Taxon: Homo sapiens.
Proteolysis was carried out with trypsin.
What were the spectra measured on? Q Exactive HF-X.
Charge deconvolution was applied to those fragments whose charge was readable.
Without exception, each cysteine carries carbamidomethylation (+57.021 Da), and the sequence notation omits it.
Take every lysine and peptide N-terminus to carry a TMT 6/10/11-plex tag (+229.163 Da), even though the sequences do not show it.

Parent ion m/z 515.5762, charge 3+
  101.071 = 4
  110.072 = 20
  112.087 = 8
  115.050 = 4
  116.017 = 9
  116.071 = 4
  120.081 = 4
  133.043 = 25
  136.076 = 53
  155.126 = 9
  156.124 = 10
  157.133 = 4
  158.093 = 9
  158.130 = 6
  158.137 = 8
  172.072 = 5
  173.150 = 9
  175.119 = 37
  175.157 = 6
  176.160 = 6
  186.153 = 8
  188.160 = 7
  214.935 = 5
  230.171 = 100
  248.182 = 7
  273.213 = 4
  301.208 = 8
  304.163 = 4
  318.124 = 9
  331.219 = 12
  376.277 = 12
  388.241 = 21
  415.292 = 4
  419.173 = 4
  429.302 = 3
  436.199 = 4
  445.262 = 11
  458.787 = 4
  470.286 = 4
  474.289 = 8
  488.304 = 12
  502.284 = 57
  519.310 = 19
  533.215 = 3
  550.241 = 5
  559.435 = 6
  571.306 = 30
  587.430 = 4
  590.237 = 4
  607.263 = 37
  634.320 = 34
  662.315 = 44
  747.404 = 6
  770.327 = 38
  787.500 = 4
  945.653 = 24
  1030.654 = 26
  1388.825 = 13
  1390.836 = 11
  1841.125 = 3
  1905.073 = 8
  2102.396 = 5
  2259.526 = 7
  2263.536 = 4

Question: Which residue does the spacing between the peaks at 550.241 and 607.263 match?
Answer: Observed difference: 57.022. Matching residue: glycine (G). Residue mass: 57.021.

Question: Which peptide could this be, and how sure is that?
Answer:
1) TGNCLYGNTCR | 99%

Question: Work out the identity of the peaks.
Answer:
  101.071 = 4 none
  110.072 = 20 none
  112.087 = 8 imm R-NH3
  115.050 = 4 none
  116.017 = 9 none
  116.071 = 4 none
  120.081 = 4 none
  133.043 = 25 imm C(cam)
  136.076 = 53 imm Y
  155.126 = 9 none
  156.124 = 10 none
  157.133 = 4 none
  158.093 = 9 y1-NH3+
  158.130 = 6 none
  158.137 = 8 none
  172.072 = 5 none
  173.150 = 9 none
  175.119 = 37 y1+
  175.157 = 6 none
  176.160 = 6 none
  186.153 = 8 none
  188.160 = 7 none
  214.935 = 5 none
  230.171 = 100 cleaved tag
  248.182 = 7 none
  273.213 = 4 none
  301.208 = 8 none
  304.163 = 4 none
  318.124 = 9 y2-NH3+
  331.219 = 12 b1+
  376.277 = 12 none
  388.241 = 21 b2+
  415.292 = 4 none
  419.173 = 4 y3-NH3+
  429.302 = 3 none
  436.199 = 4 y3+
  445.262 = 11 none
  458.787 = 4 none
  470.286 = 4 none
  474.289 = 8 a3+
  488.304 = 12 none
  502.284 = 57 b3+
  519.310 = 19 none
  533.215 = 3 y4-NH3+
  550.241 = 5 y4+
  559.435 = 6 none
  571.306 = 30 none
  587.430 = 4 none
  590.237 = 4 y5-NH3+
  607.263 = 37 y5+
  634.320 = 34 a4+
  662.315 = 44 b4+
  747.404 = 6 none
  770.327 = 38 y6+
  787.500 = 4 none
  945.653 = 24 none
  1030.654 = 26 none
  1388.825 = 13 none
  1390.836 = 11 none
  1841.125 = 3 none
  1905.073 = 8 none
  2102.396 = 5 none
  2259.526 = 7 none
  2263.536 = 4 none

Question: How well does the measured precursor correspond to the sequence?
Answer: Expected m/z 515.5764; deviation -0.4 ppm.

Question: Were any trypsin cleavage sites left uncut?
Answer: No site was missed.